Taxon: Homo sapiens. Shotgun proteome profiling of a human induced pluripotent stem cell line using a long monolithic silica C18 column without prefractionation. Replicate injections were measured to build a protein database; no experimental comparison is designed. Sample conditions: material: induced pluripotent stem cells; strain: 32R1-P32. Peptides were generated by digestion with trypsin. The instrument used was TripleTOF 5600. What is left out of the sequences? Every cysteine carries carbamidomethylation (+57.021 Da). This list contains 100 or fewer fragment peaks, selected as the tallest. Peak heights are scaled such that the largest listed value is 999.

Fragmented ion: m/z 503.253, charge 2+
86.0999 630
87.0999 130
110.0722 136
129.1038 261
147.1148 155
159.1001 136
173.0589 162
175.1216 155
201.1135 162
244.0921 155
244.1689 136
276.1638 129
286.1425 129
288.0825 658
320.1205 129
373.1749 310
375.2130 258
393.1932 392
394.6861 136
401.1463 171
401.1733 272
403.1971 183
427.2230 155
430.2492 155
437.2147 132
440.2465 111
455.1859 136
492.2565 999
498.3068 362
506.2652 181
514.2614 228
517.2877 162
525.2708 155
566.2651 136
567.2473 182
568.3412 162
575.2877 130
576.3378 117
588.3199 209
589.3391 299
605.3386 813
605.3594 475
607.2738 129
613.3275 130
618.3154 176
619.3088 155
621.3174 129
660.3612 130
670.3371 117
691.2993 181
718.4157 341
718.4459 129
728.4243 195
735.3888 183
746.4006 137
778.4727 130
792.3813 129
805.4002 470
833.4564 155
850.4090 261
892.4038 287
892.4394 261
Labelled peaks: 173.0589 -> b2, 175.1216 -> y1, 286.1425 -> int. GDL, 288.0825 -> b3, 373.1749 -> a4, 393.1932 -> y3, 401.1733 -> b4, 492.2565 -> y4, 588.3199 -> y5-NH3, 605.3386 -> y5, 613.3275 -> b6, 718.4157 -> y6, 833.4564 -> y7
Peptide candidates: {"DGDLIVSMR": "very high"}
Modifications: none; Formula: C41H72N12O15S; Intensity explained: 33%; Cleavages seen: 6 of 8; Source protein: Histone-lysine N-methyltransferase SETDB1 (SETDB1, Q15047); Location: 195-203; Protein's organism: Homo sapiens; Measured neutral mass: 1004.491 Da; Order not fixed by the main ion series: D1-G2, S7-M8